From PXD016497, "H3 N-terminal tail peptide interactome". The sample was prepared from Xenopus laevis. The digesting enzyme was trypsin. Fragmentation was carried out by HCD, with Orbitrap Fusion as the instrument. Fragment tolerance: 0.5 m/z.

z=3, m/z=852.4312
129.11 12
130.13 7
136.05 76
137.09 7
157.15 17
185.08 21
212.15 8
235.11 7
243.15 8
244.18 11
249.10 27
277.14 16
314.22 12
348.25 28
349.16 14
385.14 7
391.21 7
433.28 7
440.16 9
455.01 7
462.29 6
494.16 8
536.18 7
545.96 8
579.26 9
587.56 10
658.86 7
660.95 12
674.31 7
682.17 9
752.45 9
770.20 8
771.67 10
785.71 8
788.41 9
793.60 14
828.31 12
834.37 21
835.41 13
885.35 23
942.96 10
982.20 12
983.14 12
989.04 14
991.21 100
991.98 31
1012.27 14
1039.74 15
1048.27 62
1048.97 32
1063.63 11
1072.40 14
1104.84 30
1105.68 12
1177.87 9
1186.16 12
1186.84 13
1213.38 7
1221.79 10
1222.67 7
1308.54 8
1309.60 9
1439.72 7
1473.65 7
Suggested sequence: LAYINPDLAFEEKNKGNESFQK, probability 0.90
Calculated monoisotopic mass: 2554.2704 Da
Precursor error: +0.5 ppm
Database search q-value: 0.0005
Measured neutral mass: 2554.272 Da
Fragment matches:
129.11 12 (y1-H2O)
130.13 7 (n/a)
136.05 76 (Y immonium)
137.09 7 (n/a)
157.15 17 (a2)
185.08 21 (b2)
212.15 8 (n/a)
235.11 7 (n/a)
243.15 8 (n/a)
244.18 11 (n/a)
249.10 27 (n/a)
277.14 16 (n/a)
314.22 12 (n/a)
348.25 28 (b3)
349.16 14 (n/a)
385.14 7 (n/a)
391.21 7 (n/a)
433.28 7 (a4)
440.16 9 (n/a)
455.01 7 (n/a)
462.29 6 (n/a)
494.16 8 (n/a)
536.18 7 (n/a)
545.96 8 (n/a)
579.26 9 (n/a)
587.56 10 (n/a)
658.86 7 (n/a)
660.95 12 (n/a)
674.31 7 (n/a)
682.17 9 (n/a)
752.45 9 (y6)
770.20 8 (n/a)
771.67 10 (n/a)
785.71 8 (n/a)
788.41 9 (n/a)
793.60 14 (n/a)
828.31 12 (y14++)
834.37 21 (n/a)
835.41 13 (n/a)
885.35 23 (y15++)
942.96 10 (n/a)
982.20 12 (y17-H2O++)
983.14 12 (n/a)
989.04 14 (n/a)
991.21 100 (y17++)
991.98 31 (n/a)
1012.27 14 (n/a)
1039.74 15 (n/a)
1048.27 62 (y18++)
1048.97 32 (n/a)
1063.63 11 (n/a)
1072.40 14 (n/a)
1104.84 30 (y19++)
1105.68 12 (n/a)
1177.87 9 (n/a)
1186.16 12 (y20++)
1186.84 13 (n/a)
1213.38 7 (n/a)
1221.79 10 (y21++)
1222.67 7 (n/a)
1308.54 8 (y11)
1309.60 9 (n/a)
1439.72 7 (n/a)
1473.65 7 (n/a)